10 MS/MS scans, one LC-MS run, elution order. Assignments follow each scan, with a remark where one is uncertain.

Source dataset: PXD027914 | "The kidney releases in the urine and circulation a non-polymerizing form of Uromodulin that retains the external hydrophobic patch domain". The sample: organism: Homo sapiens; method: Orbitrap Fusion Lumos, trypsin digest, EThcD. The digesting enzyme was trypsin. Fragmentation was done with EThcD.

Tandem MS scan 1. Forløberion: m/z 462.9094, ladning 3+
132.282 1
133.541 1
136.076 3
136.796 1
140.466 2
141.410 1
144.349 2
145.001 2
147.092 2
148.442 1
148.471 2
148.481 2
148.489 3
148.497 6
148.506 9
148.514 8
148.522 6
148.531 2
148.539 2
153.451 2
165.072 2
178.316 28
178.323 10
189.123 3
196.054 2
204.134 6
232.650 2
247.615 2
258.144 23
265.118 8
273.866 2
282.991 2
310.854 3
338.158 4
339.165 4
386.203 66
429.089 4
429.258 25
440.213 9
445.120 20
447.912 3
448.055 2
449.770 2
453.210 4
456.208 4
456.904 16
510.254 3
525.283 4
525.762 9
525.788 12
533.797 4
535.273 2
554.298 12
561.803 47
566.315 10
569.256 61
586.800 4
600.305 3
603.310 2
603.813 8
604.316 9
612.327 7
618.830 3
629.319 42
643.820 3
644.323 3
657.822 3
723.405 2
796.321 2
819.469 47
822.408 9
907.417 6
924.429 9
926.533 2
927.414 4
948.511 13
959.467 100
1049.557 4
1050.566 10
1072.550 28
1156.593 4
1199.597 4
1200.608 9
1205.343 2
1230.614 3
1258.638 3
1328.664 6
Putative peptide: YTGTERPHLQGK (confidence 99%)
Ion assignments:
204.134,y2 +GK
561.803,y10(2+)
612.327,y11(2+) +T
429.258,z4
566.315,z5 +H
819.469,z7 +RP
948.511,z8 +E
1049.557,z9 +T
525.283,z9(2+)
604.316,z11(2+) +TG
265.118,b2 +YT
339.165,c3 +YTG
440.213,c4 +T
569.256,c5 +E
822.408,c7 +RP
959.467,c8 +H
1072.550,c9 +L
1200.608,c10 +Q
629.319,c11(2+) +G
603.813,y11-NH3(2+)
189.123,z2+H
1050.566,z9+H
924.429,b8-H2O
338.158,c3-H
1199.597,c10-H
456.904,precursor-H2O(3+)
136.076,Y immonium

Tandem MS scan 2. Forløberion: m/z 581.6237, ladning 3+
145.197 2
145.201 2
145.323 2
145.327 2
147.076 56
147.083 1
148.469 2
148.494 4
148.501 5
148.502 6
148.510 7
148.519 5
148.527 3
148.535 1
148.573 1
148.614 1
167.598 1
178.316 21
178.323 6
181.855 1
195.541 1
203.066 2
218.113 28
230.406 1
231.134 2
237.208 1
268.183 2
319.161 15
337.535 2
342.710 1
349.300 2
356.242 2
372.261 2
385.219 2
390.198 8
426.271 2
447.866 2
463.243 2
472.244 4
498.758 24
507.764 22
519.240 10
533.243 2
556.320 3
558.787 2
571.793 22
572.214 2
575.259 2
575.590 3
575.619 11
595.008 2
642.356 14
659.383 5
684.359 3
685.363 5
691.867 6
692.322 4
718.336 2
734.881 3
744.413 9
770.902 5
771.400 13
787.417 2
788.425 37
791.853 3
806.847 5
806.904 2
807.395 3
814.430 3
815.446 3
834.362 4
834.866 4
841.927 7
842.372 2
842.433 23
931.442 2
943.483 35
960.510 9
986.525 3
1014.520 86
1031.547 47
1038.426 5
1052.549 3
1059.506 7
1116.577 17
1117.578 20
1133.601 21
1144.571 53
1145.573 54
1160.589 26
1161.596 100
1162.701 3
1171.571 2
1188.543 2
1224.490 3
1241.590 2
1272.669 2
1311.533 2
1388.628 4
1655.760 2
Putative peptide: DSGTNVTAPAQEAEKPK (confidence 90%)
Ion assignments:
372.261,y3 +KPK
691.867,y13(2+)
770.902,y15(2+) +GT
356.242,z3 +KPK
556.320,z5 +AE
685.363,z6 +E
1052.549,z10
203.066,b2 +DS
692.322,c7
931.442,c10 +APA
1059.506,c11 +Q
1188.543,c12 +E
1388.628,c14 +AE
807.395,c16(2+) +KP
684.359,y6-NH3
814.430,z7+H
575.619,precursor-H2O(3+)
Another precursor seems to contribute: RVEASVEATAQ, charge 2, m/z 580.80; its peaks: y1 147.076, y2 218.113, y3 319.161, b3 385.219, y4 390.198, y5 519.240, b6 642.356, b7 771.400, b8 842.433, b9 943.483, b10 1014.520

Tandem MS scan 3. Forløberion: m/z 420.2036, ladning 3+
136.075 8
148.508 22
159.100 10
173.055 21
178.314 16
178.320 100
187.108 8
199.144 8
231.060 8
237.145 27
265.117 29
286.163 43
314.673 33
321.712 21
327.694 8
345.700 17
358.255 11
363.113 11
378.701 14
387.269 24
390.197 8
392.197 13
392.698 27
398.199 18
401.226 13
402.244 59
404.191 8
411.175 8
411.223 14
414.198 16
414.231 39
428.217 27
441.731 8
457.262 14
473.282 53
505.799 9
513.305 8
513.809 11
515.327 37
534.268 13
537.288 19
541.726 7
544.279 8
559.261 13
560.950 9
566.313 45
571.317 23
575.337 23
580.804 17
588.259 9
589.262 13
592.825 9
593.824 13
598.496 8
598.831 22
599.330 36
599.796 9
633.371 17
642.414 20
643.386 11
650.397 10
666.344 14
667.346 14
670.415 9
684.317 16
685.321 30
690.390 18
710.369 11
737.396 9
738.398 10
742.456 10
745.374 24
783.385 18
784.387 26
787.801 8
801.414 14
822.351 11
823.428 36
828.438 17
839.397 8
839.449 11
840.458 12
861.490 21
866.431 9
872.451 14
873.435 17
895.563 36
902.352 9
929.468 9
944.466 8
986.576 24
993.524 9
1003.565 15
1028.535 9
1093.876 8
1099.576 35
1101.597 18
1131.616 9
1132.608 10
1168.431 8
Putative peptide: DGGFETYDKVK (confidence 75%)
Ion assignments:
441.731,y7(2+)
358.255,z3 +KVK
473.282,z4 +D
237.145,z4(2+)
737.396,z6 +TY
866.431,z7 +E
173.055,b2 +DG
902.352,c8
738.398,z6+H
414.198,precursor-H2O(3+)
136.075,Y immonium

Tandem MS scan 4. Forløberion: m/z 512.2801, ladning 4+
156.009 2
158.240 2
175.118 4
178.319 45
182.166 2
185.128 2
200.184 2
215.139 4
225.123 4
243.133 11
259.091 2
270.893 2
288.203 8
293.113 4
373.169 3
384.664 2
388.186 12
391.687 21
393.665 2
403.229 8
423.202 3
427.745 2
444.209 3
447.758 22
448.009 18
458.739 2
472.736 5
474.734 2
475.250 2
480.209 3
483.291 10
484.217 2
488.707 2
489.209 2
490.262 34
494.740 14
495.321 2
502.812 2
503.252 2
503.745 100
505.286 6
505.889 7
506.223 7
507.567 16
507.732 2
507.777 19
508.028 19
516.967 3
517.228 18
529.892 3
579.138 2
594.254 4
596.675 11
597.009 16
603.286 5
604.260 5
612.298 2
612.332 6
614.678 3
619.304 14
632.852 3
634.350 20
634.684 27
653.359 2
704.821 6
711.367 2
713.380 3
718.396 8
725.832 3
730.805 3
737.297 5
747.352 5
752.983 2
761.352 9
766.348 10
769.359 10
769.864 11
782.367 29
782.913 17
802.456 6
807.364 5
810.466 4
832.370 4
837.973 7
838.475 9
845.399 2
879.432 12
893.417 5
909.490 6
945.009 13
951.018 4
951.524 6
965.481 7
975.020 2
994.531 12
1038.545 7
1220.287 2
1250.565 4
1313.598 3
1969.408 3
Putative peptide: EEPAAPVVVEKPATERPAR (confidence 99%)
Ion assignments:
175.118,y1 +R
516.967,y14(3+)
810.466,y15(2+) +A
596.675,y17(3+) +PA
447.758,y17(4+)
483.291,z4
612.332,z5 +E
713.380,z6 +T
505.286,z9(2+) +KPA
802.456,z15(2+)
837.973,z16(2+) +A
951.018,z18(2+) +EP
634.350,z18(3+)
259.091,b2 +EE
373.169,c3 +EEP
444.209,c4 +A
612.298,c6 +AP
711.367,c7 +V
1038.545,c10 +VVE
718.396,c14(2+)
782.913,c15(2+) +E
945.009,c18(2+) +RPA
480.209,b5-H2O
507.777,precursor-H2O(4+)
508.028,precursor-NH3(4+)
448.009,y17(4+) isotope
597.009,y17(3+) isotope
634.684,z18(3+) isotope
838.475,z16(2+) isotope
951.524,z18(2+) isotope
Another precursor seems to contribute: EIYESDLR, charge 2, m/z 512.75; its peaks: b2 243.133, y2 288.203, y3 403.229, y4 490.262, y5 619.304, b6 737.297, y6 782.367

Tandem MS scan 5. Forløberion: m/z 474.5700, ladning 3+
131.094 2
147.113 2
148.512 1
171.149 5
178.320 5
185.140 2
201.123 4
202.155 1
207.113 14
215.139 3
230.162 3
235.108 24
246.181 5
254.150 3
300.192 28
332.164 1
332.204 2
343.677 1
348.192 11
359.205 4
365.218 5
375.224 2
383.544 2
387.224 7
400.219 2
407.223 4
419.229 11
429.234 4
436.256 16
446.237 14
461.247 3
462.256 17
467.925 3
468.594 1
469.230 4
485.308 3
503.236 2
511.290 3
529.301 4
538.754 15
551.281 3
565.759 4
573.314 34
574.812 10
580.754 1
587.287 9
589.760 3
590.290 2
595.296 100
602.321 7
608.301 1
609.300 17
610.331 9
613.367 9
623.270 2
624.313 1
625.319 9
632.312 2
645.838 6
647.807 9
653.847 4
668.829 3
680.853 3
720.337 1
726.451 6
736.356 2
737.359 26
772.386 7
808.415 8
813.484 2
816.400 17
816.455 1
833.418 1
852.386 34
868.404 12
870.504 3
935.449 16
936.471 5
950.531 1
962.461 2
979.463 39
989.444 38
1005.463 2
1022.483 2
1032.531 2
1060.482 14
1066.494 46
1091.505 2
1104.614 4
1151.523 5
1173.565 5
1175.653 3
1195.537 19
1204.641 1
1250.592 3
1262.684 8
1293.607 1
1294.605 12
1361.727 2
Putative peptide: ASREELLESEMK (confidence 90%)
Ion assignments:
147.113,y1 +K
623.270,y5
736.356,y6 +L
632.312,y10(2+)
131.094,z1 +K
720.337,z6
833.418,z7 +L
962.461,z8 +E
1091.505,z9 +E
624.313,z10(2+) +R
343.677,b6(2+)
400.219,b7(2+) +L
332.204,c3 +ASR
461.247,c4 +E
590.290,c5 +E
816.455,c7 +LL
1032.531,c9 +ES

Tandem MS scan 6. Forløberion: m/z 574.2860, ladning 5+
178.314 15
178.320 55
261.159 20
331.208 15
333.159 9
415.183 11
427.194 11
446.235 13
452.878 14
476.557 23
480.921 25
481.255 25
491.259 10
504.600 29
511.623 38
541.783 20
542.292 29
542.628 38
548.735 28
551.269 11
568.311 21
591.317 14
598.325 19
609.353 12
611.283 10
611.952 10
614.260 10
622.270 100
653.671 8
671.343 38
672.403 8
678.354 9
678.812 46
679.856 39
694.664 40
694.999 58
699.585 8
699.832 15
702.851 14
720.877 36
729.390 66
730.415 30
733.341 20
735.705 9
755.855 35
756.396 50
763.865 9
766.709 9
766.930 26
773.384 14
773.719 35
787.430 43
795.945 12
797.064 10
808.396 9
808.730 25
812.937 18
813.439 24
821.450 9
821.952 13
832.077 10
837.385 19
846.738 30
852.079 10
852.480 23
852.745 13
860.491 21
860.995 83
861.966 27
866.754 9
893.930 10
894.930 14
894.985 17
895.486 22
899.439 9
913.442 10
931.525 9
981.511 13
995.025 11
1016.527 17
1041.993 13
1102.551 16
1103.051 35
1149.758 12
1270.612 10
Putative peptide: ANKDLLDHGTLYVAIFDAGDGNADHPK (confidence 95%)
Ion assignments:
427.194,y8(2+)
548.735,y11(2+) +DAG
622.270,y12(2+) +F
415.183,y12(3+)
678.812,y13(2+) +I
452.878,y13(3+)
476.557,y14(3+) +A
763.865,y15(2+) +V
852.079,y24(3+)
551.269,z5
333.159,z6(2+) +N
614.260,z12(2+)
755.855,z15(2+) +VAI
837.385,z16(2+) +Y
893.930,z17(2+) +L
694.664,z20(3+) +HGT
808.396,z23(3+) +LLD
846.738,z24(3+) +D
542.292,b5
671.343,b12(2+)
720.877,b13(2+) +V
480.921,b13(3+)
756.396,b14(2+) +A
504.600,b14(3+)
812.937,b15(2+) +I
591.317,b16(3+) +F
331.208,c3 +ANK
446.235,c4 +D
672.403,c6 +LL
787.430,c7 +D
981.511,c9 +HG
491.259,c9(2+)
541.783,c10(2+) +T
598.325,c11(2+) +L
679.856,c12(2+) +Y
729.390,c13(2+) +V
821.450,c15(2+) +AI
894.985,c16(2+) +F
1016.527,c19(2+) +DAG
1102.551,c21(2+) +DG
773.384,c22(3+) +N
797.064,c23(3+) +A
913.442,c26(3+) +DHP
261.159,int(IF)
481.255,b13(3+) isotope
694.999,z20(3+) isotope
773.719,c22(3+) isotope
808.730,z23(3+) isotope
813.439,b15(2+) isotope
821.952,c15(2+) isotope
895.486,c16(2+) isotope
1103.051,c21(2+) isotope

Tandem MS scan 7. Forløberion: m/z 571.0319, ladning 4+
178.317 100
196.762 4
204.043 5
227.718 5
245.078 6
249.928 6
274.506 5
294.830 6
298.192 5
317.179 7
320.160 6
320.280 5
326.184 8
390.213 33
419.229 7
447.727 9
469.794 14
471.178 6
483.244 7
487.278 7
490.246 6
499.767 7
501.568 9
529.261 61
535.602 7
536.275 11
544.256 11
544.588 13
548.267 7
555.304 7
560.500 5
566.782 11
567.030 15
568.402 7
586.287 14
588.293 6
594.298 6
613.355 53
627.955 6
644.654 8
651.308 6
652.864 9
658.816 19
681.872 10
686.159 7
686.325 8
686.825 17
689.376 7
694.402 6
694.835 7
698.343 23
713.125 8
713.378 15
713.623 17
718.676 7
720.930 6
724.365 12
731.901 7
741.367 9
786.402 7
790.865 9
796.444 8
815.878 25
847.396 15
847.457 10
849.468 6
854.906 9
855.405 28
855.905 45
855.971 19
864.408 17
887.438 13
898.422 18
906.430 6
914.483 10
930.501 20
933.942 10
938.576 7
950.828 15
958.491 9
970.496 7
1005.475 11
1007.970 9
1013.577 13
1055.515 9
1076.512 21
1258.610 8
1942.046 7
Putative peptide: LHWTMDEKSLHPTDSAWVK (confidence 98%)
Ion assignments:
487.278,z4
887.438,z8
741.367,z13(2+)
864.408,z15(2+) +MD
1007.970,z17(2+) +WT
555.304,c4
1258.610,c10
698.343,c11(2+) +H
854.906,c14(2+) +PTD
898.422,c15(2+) +S
933.942,c16(2+) +A
1076.512,c18(2+) +WV
651.308,b5-H2O
Another precursor seems to contribute: ATFVPFEGFK, charge 2, m/z 571.80; its peaks: b3 320.160, b4 419.229, y6 724.365, y8 970.496

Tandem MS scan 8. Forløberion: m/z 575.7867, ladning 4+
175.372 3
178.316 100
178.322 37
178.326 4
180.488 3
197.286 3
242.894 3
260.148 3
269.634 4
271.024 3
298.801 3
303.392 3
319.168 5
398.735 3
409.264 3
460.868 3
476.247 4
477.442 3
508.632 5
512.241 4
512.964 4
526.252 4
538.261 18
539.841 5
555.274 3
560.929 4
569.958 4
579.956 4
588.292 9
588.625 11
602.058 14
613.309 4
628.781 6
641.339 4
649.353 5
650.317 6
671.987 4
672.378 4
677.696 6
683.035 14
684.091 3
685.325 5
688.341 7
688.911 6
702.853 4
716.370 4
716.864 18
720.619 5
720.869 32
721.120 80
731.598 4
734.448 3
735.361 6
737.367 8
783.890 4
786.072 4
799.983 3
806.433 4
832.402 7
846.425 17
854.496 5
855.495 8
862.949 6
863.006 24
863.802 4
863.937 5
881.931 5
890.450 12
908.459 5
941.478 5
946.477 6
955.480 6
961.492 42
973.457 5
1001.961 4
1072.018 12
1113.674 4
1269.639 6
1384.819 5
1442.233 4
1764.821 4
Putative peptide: IPAGDTYTLSHTATSFVFDTR (confidence 90%)
Ion assignments:
538.261,y4
269.634,y4(2+)
319.168,y5(2+) +V
260.148,z2 +TR
783.890,z14(2+)
973.457,z17(2+) +DTY
1001.961,z18(2+) +G
555.274,b6
832.402,b16(2+)
881.931,b17(2+) +V
955.480,b18(2+) +F
735.361,c7
890.450,c17(2+)
1072.018,c20(2+) +FDT
946.477,b18-H2O(2+)

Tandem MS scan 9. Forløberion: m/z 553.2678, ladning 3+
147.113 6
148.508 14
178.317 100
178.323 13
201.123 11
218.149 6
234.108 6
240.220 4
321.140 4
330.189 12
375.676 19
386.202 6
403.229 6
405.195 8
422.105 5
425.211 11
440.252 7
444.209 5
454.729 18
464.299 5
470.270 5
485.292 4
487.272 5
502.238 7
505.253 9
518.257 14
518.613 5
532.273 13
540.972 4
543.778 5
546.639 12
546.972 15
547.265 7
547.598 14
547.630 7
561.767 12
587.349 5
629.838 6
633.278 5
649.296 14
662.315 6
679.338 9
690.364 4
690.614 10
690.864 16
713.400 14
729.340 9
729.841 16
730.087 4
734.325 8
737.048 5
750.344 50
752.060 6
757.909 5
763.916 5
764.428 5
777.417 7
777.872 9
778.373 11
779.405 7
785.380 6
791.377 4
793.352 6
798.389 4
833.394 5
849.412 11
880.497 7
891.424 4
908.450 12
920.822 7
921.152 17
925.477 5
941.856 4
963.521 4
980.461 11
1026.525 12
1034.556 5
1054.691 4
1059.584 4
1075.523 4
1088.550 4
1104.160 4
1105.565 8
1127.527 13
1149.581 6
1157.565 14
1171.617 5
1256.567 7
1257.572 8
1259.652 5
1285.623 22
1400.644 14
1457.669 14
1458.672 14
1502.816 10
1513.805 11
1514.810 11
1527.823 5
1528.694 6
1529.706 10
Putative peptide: SLANEFFVTMQDGAK (confidence 99%)
Ion assignments:
147.113,y1 +K
218.149,y2 +A
518.257,y5 +QDG
649.296,y6 +M
750.344,y7 +T
375.676,y7(2+)
849.412,y8 +V
425.211,y8(2+)
1457.669,y13
729.340,y13(2+)
502.238,z5
633.278,z6 +M
734.325,z7 +T
833.394,z8 +V
980.461,z9 +F
1127.527,z10 +F
1256.567,z11 +E
777.872,z14(2+) +LAN
201.123,b2 +SL
386.202,b4 +AN
662.315,b6 +EF
908.450,b8 +FV
403.229,c4
532.273,c5 +E
679.338,c6 +F
925.477,c8 +FV
1026.525,c9 +T
1157.565,c10 +M
1285.623,c11 +Q
1400.644,c12 +D
791.377,b7-H2O
891.424,b8-NH3
547.265,precursor-H2O(3+)
547.598,precursor-H2O(3+) isotope
778.373,z14(2+) isotope
1257.572,z11 isotope
1458.672,y13 isotope

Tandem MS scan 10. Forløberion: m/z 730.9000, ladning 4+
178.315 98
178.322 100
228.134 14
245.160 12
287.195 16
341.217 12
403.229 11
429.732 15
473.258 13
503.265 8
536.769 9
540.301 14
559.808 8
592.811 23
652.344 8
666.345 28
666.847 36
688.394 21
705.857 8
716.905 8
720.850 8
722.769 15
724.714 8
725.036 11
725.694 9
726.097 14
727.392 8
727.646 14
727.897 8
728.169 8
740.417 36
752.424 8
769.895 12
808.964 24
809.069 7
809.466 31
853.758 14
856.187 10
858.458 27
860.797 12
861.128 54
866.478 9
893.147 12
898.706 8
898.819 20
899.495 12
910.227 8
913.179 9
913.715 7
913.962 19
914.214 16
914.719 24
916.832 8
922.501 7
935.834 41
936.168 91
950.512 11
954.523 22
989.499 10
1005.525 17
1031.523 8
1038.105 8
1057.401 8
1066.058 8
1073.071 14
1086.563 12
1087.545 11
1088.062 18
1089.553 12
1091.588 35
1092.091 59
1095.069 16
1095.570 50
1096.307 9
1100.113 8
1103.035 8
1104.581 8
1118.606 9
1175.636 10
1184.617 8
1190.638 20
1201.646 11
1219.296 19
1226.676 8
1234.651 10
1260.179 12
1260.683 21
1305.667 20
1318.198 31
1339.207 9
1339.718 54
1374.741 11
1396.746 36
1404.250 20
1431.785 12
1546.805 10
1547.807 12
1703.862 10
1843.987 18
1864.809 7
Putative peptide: VQLPFVMGVMADLAGKPAEPLAPVADRK (confidence 99%)
Ion assignments:
860.797,y25(3+)
287.195,z2 +RK
473.258,z4 +AD
740.417,z7 +APV
540.301,z10(2+) +EPL
688.394,z13(2+) +KPA
716.905,z14(2+) +G
752.424,z15(2+) +A
808.964,z16(2+) +L
866.478,z17(2+) +D
1339.207,z26(2+)
893.147,z26(3+)
935.834,z27(3+) +Q
228.134,b2 +VQ
341.217,b3 +L
245.160,c2 +VQ
1190.638,c11
1305.667,c12 +D
1546.805,c15 +LAG
1091.588,c21(2+)
1175.636,c23(2+) +AP
1260.683,c25(2+) +VA
1318.198,c26(2+) +D
1431.785,y14-NH3
403.229,z3+H
809.466,z16(2+) isotope
936.168,z27(3+) isotope
1092.091,c21(2+) isotope
1547.807,c15 isotope